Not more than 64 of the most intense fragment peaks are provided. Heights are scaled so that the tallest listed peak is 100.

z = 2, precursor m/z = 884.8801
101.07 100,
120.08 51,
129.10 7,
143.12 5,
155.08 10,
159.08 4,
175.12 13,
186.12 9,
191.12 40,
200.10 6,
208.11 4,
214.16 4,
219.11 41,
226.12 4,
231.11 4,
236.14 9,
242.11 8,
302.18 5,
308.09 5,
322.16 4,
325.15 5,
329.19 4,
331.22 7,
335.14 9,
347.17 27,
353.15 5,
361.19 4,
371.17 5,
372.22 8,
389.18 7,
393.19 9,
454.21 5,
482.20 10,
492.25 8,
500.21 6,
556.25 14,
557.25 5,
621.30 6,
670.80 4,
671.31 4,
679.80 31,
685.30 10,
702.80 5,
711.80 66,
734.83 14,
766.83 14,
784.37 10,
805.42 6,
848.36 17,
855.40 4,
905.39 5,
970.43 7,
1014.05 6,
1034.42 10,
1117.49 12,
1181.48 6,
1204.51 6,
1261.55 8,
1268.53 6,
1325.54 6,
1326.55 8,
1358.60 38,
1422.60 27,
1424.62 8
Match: FAQPGSFE[Carbamidomethyl]YEYAM[Oxidation]R (40%)
What each peak is:
y1 175.12
y2 322.16
y3 393.19
y4 556.25
y5 685.30
y6 848.36
y7 1034.42
y8 1181.48
y9 1268.53
y10 1325.54
y11 1422.60
y11++ 711.80
b2 219.11
b3 347.17
y3-CH4SO 329.19
y4-CH4SO 492.25
y5-CH4SO 621.30
y7-CH4SO 970.43
y8-CH4SO 1117.49
y10-CH4SO 1261.55
y11-CH4SO 1358.60
y11-CH4SO++ 679.80
y11-H2O++ 702.80
y12-H2O++ 766.83
a2 191.12
internal PG 155.08
internal AQ 200.10
internal QP 226.12
internal PGS 242.11
internal PGSF 389.18
imm. Q 101.07
imm. F 120.08
y10 13C 1326.55

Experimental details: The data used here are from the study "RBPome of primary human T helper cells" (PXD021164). The sample comes from Homo sapiens. Recorded for this sample: material: CD4+ T helper cells (TH0 culture); treatment: UV crosslinking; extract: oligo-dT RNA interactome capture eluate, RNase treated. Proteins were subjected to digestion with trypsin. Fragment spectra were generated by HCD and measured on Q Exactive HF.